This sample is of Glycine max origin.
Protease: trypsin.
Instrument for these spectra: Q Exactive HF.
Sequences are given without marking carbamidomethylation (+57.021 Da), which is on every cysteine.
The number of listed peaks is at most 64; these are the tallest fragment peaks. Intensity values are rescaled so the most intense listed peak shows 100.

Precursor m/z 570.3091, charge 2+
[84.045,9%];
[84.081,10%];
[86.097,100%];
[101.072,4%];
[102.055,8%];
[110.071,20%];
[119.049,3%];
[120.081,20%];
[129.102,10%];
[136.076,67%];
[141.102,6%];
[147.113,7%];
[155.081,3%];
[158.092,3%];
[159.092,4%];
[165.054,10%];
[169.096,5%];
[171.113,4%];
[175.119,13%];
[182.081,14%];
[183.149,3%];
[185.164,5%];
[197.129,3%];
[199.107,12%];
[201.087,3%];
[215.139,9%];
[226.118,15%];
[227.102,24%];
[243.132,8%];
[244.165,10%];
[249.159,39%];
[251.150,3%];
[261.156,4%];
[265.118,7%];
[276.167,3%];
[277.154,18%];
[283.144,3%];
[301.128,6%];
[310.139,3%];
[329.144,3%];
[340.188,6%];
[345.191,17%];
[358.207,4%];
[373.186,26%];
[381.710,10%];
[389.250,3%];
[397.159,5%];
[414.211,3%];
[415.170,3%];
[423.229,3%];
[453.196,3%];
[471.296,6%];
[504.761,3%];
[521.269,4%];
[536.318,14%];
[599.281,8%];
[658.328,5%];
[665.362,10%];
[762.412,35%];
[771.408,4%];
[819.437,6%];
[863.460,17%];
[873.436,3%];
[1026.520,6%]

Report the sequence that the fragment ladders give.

The precursor sits at m/z 570.3091 with charge 2+, so the neutral mass is 1138.604 Da.

Here is the y series, read from the C-terminus and starting from water plus a proton (19.018):
y1 175.119: +156.101 = R
y2 276.167: +101.048 = T
y3 389.250: +113.083 = L/I
y4 536.318: +147.068 = F
y5 665.362: +129.044 = E
y6 762.412: +97.050 = P
y7 863.460: +101.048 = T
y8 1026.520: +163.060 = Y
Last y -> MH+ (whole peptide): 113.09 = L/I

IYTPEFLTR, calculated mass 1138.602 Da, is the peptide that was matched. Note that the steps do not separate L from I.

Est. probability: 99%
Peak identities: E-H2O immonium at 84.045 | L/I immonium at 86.097 | E immonium at 102.055 | F immonium at 120.081 | Y immonium at 136.076 | y1-NH3 at 158.092 | internal-TP-CO at 171.113 | y1 at 175.119 | internal-LT-H2O at 197.129 | internal-TP at 199.107 | internal-LT at 215.139 | internal-PE at 227.102 | a2 at 249.159 | internal-YT at 265.118 | y2 at 276.167 | b2 at 277.154 | y6^2+ at 381.710 | y3 at 389.250 | y7-H2O^2+ at 423.229 | y8-H2O^2+ at 504.761 | y4 at 536.318 | y5 at 665.362 | y6 at 762.412 | y7 at 863.460 | y8 at 1026.520